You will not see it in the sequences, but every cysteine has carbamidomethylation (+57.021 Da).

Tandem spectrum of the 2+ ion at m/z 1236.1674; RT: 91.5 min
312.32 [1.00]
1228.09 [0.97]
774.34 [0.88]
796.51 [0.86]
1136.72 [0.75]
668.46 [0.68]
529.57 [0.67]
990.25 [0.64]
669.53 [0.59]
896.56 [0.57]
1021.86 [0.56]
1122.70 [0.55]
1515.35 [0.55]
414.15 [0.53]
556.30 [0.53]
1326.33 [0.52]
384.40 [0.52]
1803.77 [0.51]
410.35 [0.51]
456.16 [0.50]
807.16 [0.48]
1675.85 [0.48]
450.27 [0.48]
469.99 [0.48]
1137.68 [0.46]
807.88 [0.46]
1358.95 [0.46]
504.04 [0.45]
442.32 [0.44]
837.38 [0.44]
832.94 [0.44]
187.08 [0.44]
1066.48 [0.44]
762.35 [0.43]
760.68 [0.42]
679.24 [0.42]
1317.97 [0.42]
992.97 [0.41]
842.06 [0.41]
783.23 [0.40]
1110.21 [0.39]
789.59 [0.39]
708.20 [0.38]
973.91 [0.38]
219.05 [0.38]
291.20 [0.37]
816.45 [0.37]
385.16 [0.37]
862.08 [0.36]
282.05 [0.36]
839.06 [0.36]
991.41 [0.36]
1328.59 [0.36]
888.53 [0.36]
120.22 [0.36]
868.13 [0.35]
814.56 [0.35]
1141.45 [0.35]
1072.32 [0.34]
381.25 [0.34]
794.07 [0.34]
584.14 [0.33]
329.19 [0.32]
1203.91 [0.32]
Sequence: VQVGEALVGDGNEVAHIDLIIGPR
Est. probability: 0.90
Chemical formula: C108H179N31O35
Monoisotopic mass: 2470.3180 Da
Precursor mass error: +0.9 ppm
Bonds covered: 6 of 23
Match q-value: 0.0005
Source protein: 5,6,7,8-tetrahydromethanopterin hydro-lyase (Mchl_2169, B7KXE2)
Species: Methylorubrum extorquens
Observed mass: 2470.320 Da
Order not fixed by the main ion series: V1-Q2, V3-V8, G9-H16, I17-D18, G22-R24
Peak identities: 329.19 [y3]; 442.32 [y4]; 556.30 [a6]; 668.46 [y6]; 796.51 [b8]; 896.56 [y8]; 1122.70 [y22^2+]; 1675.85 [y16]

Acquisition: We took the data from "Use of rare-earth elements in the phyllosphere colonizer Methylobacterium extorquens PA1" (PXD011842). Origin (species): Methylorubrum extorquens PA1. Sample conditions: strain: PA1; material: bacterial cells. enzyme=trypsin. MS/MS on Orbitrap Fusion, fragmentation by HCD. Fragment tolerance: 0.5 m/z.